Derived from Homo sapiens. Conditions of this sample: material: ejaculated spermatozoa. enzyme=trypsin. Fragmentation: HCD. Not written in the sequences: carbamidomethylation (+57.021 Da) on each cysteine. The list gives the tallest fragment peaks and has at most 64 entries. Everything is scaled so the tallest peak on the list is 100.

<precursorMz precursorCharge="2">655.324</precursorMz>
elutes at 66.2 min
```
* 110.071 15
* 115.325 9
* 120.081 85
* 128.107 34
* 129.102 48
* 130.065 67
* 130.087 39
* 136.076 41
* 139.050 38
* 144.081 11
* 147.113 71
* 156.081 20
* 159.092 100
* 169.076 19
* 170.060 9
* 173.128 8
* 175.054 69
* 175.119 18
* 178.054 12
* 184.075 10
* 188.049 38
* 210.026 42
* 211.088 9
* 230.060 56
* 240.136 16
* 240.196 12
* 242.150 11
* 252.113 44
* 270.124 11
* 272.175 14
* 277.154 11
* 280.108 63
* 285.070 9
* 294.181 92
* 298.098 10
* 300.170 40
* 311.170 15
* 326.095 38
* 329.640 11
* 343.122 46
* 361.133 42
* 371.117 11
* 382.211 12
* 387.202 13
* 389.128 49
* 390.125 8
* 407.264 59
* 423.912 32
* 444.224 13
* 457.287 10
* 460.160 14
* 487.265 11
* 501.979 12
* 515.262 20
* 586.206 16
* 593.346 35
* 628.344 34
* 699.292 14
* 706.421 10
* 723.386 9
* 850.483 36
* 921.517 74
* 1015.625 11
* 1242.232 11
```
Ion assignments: Imm-W = 159.092; y2 = 294.181; Imm-F = 120.081; y8 = 921.517; y1 = 147.113; a1 = 175.054; y3 = 407.264; b2 = 389.128; y1-H2O = 129.102; a2 = 361.133; int. LW = 300.170; y1-NH3 = 130.087; y7 = 850.483; y4 = 593.346; b5-H2O = 586.206; int. LW-CO = 272.175; b3 = 460.160; b6-H2O = 699.292; int. GSLW = 444.224; int. SLW = 387.202; y2-NH3 = 277.154; b2-H2O = 371.117; y5 = 706.421
ID: (ac)-CWAGSLWLFK, 99%
Molecular formula: C64H88N14O14S
Explained intensity: 51%
From protein: Methylosome protein WDR77 (WDR77, Q9BQA1)
Position in protein: 53-62
Neutral mass: 1308.633 Da